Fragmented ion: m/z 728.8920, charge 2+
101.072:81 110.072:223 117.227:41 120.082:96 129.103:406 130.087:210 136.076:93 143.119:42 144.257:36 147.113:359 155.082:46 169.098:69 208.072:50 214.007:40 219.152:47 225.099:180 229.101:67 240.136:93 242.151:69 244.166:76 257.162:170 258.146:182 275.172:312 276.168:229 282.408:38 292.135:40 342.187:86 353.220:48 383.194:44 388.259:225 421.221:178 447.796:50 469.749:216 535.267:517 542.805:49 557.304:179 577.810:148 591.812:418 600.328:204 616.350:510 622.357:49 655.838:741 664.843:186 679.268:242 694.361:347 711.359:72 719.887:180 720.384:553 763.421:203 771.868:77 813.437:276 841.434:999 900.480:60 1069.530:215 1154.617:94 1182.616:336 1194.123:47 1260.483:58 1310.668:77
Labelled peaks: 841.434 -> b7, 655.838 -> b11(2+), 720.384 -> prec-17(2+), 535.267 -> b9(2+), 616.350 -> y5, 591.812 -> b10(2+), 129.103 -> y1-18, 147.113 -> y1, 694.361 -> b6, 1182.616 -> b10, 275.172 -> y2, 813.437 -> a7, 388.259 -> y3, 110.072 -> immonium H, 469.749 -> b8(2+), 1069.530 -> b9, 130.087 -> y1-17, 763.421 -> y6, 258.146 -> y2-17, 719.887 -> prec-18(2+), 557.304 -> b5, 421.221 -> b7(2+), 257.162 -> y2-18, 120.082 -> immonium F, 1154.617 -> a10, 342.187 -> int(PML), 101.072 -> immonium Q, 1310.668 -> b11, 242.151 -> int(LQ), 229.101 -> int(PM), 900.480 -> y7
Proposed peptide: SRALEHFPMLQK
Confidence: 99%
Calculated monoisotopic mass: 1455.7657 Da; Share of listed intensity explained: 78%; Bond coverage: 7 of 11; Protein's organism: Mus musculus; Neutral mass: 1455.769 Da

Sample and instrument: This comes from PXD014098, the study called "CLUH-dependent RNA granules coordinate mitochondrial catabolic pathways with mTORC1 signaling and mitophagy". Source species: Mus musculus. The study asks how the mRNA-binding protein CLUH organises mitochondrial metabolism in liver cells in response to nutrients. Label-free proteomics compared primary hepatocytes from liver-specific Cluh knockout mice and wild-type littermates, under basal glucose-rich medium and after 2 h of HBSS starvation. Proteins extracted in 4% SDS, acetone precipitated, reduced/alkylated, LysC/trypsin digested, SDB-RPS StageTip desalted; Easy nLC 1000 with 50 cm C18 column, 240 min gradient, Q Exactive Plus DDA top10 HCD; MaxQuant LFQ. Experimental condition: material: primary hepatocytes; genotype: liver-specific Cluh knockout. Protease: trypsin. The fragments were produced by HCD.